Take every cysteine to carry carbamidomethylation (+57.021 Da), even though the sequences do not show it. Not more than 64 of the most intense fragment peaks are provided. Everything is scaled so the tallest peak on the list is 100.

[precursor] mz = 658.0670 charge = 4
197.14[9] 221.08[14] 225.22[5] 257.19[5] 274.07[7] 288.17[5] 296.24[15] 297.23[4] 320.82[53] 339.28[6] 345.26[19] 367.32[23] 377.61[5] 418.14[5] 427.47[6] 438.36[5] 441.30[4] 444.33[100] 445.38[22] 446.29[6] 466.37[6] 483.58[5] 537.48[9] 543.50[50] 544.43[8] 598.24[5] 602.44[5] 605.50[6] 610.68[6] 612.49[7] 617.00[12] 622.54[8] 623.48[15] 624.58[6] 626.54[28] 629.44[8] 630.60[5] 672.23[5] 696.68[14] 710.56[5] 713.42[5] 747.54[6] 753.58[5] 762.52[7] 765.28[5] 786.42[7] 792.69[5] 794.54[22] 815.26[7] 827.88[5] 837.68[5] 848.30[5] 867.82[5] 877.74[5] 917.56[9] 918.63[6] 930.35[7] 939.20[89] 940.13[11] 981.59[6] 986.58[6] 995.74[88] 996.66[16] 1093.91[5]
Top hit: TFSHELSDFGLESTTGEIPVVAVR with a calcium ion in place of two protons (+37.947 Da); the site is not settled [good, 90%]
Fragment annotation: 274.07: y2, 345.26: y3, 444.33: y4, 543.50: y5, 753.58: y7, 794.54: y22+++, 257.19: y2-NH3, 622.54: y6-H2O, 623.48: y6-NH3, 221.08: a2, 320.82: b5++ or y6++, 939.20: y18++ or b17++, 995.74: y19++ or b18++, 445.38: y4 13C, 544.43: y5 13C, 624.58: y6-NH3 13C

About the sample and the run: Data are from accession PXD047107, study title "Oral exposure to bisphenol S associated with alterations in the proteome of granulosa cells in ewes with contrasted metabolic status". The origin of the sample is Ovis aries. Digestion: trypsin. Instrument of acquisition: LTQ Orbitrap Velos. Expect fragment mass errors of up to 0.5 m/z.